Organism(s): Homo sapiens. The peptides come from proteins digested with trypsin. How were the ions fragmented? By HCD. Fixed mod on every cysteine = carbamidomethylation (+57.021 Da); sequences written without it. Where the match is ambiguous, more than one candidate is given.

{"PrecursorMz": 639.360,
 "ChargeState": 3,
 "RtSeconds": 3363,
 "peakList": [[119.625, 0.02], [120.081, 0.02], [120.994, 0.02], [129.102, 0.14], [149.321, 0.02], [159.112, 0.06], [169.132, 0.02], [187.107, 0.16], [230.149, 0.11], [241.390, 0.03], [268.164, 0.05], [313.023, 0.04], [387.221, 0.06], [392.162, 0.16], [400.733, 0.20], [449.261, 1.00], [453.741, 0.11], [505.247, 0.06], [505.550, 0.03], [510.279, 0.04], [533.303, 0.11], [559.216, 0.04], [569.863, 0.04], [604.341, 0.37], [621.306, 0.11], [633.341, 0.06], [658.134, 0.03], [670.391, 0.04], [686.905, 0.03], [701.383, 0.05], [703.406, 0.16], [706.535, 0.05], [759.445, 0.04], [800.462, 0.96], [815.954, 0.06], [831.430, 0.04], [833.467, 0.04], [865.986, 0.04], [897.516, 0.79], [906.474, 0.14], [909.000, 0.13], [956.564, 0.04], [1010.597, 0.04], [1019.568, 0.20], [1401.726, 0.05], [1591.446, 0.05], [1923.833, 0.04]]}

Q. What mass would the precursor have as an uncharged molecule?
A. 1915.058 Da, i.e. (m/z − 1.00728) × 3.

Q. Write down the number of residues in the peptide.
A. 18 residues long.

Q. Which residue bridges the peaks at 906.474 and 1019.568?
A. gap=113.094; residue=leucine or isoleucine (L/I); residue mass=113.084

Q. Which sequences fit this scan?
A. {"VSVTKPFM(ox)LPPVAASSLR": 0.99}

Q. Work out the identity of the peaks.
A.
  449.261 y9++
  800.462 y8+
  897.516 y9+
  604.341 y6+
  1019.568 b9+
  400.733 y8++
  703.406 y7+
  187.107 b2+
  392.162 int(PFM(ox))
  906.474 b8+
  909.000 y17++
  533.303 y5+
  230.149 int(TK)
  453.741 b8++
  387.221 b4+
  505.247 int(PFM(ox)L)
  815.954 y15++
  159.112 a2+
  701.383 y13++
  268.164 b3-H2O+
  510.279 b9++
  1010.597 y10+
  759.445 b7+
  120.081 F immonium

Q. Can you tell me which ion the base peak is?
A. Ion: y9++. m/z: 449.261. Corresponds to the last 9 residues (PPVAASSLR), charge 2+.

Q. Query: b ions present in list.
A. b2, b4, b7, b8 and b9.

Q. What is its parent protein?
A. Kit ligand (KITLG, P21583), residues 177 to 194.